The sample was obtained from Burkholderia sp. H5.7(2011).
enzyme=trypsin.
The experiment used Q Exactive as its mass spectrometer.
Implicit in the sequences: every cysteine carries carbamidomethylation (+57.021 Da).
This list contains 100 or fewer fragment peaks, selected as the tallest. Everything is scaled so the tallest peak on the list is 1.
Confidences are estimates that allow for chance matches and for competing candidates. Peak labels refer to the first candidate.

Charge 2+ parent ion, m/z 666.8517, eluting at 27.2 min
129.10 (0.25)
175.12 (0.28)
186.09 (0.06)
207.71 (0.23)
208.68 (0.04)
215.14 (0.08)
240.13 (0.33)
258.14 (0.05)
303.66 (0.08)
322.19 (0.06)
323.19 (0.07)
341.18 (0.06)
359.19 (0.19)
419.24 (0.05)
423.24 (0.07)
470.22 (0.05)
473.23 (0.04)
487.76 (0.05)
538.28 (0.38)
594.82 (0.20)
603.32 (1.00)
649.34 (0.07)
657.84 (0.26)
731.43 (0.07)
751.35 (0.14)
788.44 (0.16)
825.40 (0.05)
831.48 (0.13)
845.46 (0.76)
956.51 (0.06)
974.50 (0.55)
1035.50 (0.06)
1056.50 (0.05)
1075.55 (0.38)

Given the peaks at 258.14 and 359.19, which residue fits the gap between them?
The match is threonine (T): gap 101.05, residue mass 101.05.

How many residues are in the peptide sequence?
Peptide length = 13 residues.

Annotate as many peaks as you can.
y5 (603.32) | y8 (845.46) | y9 (974.50) | y10 2+ (538.28) | y10 (1075.55) | b3-H2O (240.13) | y1 (175.12) | precursor-H2O 2+ (657.84) | y11 2+ (594.82) | b4 (359.19) | y7 (788.44) | int LT (215.14) | y6 (731.43) | y8 2+ (423.24) | y2 (322.19) | b4-H2O (341.18) | y3 (419.24) | b3 (258.14) | b5-H2O (470.22)

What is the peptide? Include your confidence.
1. GSLTEGGKPSPFR, probability 0.99

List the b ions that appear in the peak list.
b3 and b4.

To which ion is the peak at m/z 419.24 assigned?
mz=419.24; ion=y3; description=the last 3 residues (PFR), charge 1+